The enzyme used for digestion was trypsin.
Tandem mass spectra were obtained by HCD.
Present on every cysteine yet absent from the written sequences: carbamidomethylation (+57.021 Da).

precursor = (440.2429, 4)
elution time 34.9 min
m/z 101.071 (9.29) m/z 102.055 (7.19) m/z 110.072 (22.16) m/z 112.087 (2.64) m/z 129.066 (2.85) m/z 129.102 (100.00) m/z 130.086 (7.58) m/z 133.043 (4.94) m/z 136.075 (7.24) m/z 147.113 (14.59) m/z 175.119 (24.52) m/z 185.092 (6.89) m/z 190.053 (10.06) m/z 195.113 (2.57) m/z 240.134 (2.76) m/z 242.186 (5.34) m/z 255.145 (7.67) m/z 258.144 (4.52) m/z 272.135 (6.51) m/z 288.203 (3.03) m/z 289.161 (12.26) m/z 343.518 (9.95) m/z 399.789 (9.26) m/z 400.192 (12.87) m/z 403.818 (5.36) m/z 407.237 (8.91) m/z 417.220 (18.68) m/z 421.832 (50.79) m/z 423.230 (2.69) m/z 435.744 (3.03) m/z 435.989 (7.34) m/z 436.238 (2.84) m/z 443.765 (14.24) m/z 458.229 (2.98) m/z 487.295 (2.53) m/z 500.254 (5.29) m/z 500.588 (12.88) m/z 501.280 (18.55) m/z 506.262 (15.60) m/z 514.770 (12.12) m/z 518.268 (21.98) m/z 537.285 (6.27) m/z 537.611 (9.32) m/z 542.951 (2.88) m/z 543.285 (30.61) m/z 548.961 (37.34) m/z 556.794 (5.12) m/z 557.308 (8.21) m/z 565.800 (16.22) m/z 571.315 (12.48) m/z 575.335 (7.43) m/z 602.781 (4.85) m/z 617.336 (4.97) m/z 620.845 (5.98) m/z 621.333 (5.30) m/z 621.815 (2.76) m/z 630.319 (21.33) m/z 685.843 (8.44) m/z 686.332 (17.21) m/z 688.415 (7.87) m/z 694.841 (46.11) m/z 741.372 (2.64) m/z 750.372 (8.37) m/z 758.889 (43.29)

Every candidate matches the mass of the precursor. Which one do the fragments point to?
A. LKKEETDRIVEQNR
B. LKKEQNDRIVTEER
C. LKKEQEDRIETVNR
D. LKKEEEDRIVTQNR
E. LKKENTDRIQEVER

LKKEEEDRIVTQNR, choice D. The number of matched b and y ions is 11 for A, 7 for B, 9 for C, 18 for D and 7 for E.

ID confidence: 99%
Matched peaks: 101.071 = imm. Q; 102.055 = imm. E; 112.087 = imm. R-NH3; 175.119 = y1; 240.134 = int KE-H2O; 242.186 = b2; 258.144 = int KE; 272.135 = y2-NH3; 289.161 = y2; 343.518 = b8^3; 400.192 = y3-NH3; 417.220 = y3; 435.744 = p-H2O^4; 435.989 = p-NH3^4; 436.238 = p-NH3^4+i; 443.765 = y7^2; 500.254 = y4-H2O; 501.280 = y8^2; 506.262 = y12^3; 514.770 = b8^2; 518.268 = y4; 548.961 = y13^3; 556.794 = y9-H2O^2; 565.800 = y9^2; 571.315 = b9^2; 617.336 = y5; 620.845 = b10^2; 630.319 = y10^2; 685.843 = y11-H2O^2; 686.332 = y11-NH3^2; 694.841 = y11^2; 750.372 = y12-NH3^2; 758.889 = y12^2